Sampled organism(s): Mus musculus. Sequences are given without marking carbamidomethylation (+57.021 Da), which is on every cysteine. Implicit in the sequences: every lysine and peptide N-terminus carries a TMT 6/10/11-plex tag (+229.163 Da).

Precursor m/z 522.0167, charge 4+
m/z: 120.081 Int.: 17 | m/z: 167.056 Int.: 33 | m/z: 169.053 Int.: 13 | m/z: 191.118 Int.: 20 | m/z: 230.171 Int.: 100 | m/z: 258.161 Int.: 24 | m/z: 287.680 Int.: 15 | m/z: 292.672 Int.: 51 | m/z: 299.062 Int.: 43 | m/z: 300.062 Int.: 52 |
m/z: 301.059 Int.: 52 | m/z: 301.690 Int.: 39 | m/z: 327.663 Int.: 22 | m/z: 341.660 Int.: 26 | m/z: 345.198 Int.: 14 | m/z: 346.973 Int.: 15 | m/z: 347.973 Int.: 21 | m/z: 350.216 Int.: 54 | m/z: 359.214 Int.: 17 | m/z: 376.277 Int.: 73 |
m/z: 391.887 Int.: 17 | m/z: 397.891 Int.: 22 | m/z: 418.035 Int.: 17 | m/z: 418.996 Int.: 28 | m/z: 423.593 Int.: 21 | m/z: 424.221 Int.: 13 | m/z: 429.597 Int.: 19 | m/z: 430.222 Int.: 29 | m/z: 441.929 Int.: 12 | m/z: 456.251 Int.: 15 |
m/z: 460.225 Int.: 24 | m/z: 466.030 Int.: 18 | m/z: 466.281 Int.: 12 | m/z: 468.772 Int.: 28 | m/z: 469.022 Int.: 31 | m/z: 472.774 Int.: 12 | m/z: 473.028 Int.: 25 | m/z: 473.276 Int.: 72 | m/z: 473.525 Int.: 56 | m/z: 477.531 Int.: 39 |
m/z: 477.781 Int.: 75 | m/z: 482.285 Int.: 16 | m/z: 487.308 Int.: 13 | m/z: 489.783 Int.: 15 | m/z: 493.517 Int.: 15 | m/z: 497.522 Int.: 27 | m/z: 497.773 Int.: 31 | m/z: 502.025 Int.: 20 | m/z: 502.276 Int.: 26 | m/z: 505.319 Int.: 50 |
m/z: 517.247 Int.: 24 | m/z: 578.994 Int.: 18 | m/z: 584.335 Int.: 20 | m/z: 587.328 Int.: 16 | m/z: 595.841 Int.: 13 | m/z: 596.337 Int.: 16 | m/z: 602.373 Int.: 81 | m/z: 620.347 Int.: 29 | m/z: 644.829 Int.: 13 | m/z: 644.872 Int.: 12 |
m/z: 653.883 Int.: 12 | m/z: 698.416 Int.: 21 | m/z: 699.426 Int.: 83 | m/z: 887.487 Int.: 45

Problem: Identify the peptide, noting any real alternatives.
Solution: ERS(ph)PGGRRT(ph)PPEK 0.99

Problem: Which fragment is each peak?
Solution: 376.28 = y1 +K, 505.32 = y2 +E, 602.37 = y3 +P, 301.69 = y3++, 699.43 = y4 +P, 350.22 = y4++, 359.21 = b1 +E, 258.16 = b2++ +R, 341.66 = b3++ +S(ph), 487.31 = y2-H2O, 584.34 = b3-H3PO4, 292.67 = b3-H3PO4++, 644.83 = b9-H3PO4++, 497.52 = precursor-H3PO4++++, 230.17 = intact tag, 497.77 = precursor-H3PO4++++ isotope

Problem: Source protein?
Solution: Torsin-1A-interacting protein 1 (Tor1aip1, Q921T2), residues 77 to 89.

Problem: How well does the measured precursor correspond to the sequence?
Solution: Against the calculated m/z of 522.0157, the error is +2.0 ppm.